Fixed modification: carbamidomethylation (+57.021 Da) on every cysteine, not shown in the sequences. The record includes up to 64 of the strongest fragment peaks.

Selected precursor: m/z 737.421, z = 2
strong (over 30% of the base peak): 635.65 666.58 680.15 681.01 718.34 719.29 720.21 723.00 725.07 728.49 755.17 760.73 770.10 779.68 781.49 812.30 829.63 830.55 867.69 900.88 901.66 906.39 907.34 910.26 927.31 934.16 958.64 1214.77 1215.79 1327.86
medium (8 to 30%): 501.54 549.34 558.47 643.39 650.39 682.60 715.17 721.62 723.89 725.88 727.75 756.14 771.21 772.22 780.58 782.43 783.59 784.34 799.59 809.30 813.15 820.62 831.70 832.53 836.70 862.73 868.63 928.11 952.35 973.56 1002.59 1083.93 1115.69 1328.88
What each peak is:
501.54: y5
558.47: b11 2+
728.49: precursor-H2O 2+
973.56: b9
1115.69: b11
1214.77: b12
1215.79: b12 isotope
1327.86: b13
1328.88: b13 isotope
Best hit: LAGFADRLEAAVLK [highly likely, 90%]
PTMs: none; Formula: C67H112N18O19; Theoretical neutral mass: 1472.8351 Da; Bond coverage: 4 of 13; Protein match: Isopropylmalate dehydrogenase-like domain-containing protein (CHLRE_17g728800v5, A8J6V1); Protein's organism: Chlamydomonas reinhardtii

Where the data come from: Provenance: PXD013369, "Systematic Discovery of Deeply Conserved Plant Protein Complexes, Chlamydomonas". The sample under study is from Chlamydomonas reinhardtii. Conditions of this sample: run type: fraction series; strain: UTEX 2337 (cell wall-less); material: whole cells; extract: nuclear extract (CelLytic PN kit); method: size exclusion fractionation (BioSep-SEC-s4000), Orbitrap Fusion; fraction: 34. Proteolytic enzyme: trypsin. Fragments were measured at unit resolution, so match them within 0.5 m/z.